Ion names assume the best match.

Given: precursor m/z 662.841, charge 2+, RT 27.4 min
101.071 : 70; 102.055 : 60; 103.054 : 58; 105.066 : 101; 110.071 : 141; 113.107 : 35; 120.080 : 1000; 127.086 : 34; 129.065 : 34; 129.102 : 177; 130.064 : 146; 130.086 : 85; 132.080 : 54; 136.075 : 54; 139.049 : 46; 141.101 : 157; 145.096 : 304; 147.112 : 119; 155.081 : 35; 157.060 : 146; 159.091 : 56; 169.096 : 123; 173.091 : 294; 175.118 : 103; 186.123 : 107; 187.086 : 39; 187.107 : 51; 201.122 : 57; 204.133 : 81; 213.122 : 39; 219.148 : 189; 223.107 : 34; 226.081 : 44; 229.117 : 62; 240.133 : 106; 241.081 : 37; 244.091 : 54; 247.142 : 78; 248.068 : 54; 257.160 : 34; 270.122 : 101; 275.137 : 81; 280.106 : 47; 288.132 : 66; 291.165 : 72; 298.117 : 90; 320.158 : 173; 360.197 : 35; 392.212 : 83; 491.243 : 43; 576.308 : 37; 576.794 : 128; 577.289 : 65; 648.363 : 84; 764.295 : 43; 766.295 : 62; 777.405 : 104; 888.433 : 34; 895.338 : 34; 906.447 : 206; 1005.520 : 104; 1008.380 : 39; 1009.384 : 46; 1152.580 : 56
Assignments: [(147.112, "y1"), (204.133, "y2"), (291.165, "y3"), (392.212, "y4"), (648.363, "y6"), (777.405, "y7"), (906.447, "y8"), (1005.520, "y9"), (1152.580, "y10"), (576.794, "y10^2+"), (173.091, "b2"), (320.158, "b3"), (129.102, "y1-H2O"), (130.086, "y1-NH3"), (186.123, "y2-H2O"), (187.107, "y2-NH3"), (888.433, "y8-H2O"), (155.081, "b2-H2O"), (145.096, "a2"), (201.122, "internal VE-CO"), (219.148, "internal FV-CO"), (229.117, "internal VE"), (247.142, "internal FV"), (257.160, "internal AK(cam)"), (102.055, "Imm-E"), (120.080, "Imm-F")]
Match: TAFVEEAK(cam)TSGK (70%) / something else (30%)
Precursor neutral mass: 1323.667 Da

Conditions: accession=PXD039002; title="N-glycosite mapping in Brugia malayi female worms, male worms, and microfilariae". The sample was prepared from Brugia malayi. Recorded for this sample: material: microfilariae; time: microfilariae; treatment: PNGase F deglycosylation in 18O water; extract: total tryptic peptides (no enrichment). Digested with trypsin. Acquisition details: instrument Q Exactive, fragmentation HCD.